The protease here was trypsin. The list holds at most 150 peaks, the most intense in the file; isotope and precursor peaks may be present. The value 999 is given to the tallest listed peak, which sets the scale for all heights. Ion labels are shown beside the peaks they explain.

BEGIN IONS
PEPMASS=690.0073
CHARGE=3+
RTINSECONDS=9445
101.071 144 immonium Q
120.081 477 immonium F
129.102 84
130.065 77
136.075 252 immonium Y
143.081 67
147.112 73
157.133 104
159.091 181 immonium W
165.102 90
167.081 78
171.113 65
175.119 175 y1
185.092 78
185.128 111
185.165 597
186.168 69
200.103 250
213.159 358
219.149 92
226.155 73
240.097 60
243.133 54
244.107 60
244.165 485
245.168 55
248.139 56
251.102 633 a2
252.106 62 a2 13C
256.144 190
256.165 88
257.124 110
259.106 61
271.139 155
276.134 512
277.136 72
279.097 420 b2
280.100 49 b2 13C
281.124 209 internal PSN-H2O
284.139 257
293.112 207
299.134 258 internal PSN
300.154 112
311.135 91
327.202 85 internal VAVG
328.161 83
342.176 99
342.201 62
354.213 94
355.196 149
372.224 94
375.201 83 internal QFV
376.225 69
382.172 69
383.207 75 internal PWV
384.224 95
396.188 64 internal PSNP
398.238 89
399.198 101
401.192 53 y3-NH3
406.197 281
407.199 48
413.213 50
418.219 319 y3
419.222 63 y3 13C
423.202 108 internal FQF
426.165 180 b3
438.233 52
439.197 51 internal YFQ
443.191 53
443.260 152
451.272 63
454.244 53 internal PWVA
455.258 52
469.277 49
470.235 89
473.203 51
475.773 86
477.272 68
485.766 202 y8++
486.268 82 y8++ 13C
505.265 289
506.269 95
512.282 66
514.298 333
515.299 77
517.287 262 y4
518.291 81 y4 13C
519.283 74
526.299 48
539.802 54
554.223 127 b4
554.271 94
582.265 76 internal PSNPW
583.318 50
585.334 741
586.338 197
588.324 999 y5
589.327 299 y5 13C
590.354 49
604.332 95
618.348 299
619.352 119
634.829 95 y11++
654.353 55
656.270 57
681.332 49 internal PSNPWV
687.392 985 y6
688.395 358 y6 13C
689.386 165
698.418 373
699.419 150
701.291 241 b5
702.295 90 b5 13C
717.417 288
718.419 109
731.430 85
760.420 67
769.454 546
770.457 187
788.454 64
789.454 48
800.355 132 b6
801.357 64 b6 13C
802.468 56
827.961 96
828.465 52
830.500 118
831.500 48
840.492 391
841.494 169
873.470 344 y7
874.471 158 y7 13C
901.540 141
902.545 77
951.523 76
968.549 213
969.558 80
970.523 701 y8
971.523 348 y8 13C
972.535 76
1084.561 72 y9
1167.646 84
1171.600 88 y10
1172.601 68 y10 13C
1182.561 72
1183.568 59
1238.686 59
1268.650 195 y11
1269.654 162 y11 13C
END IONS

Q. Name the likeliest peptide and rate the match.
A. DYFQFVPSNPWVAVGWR, almost certain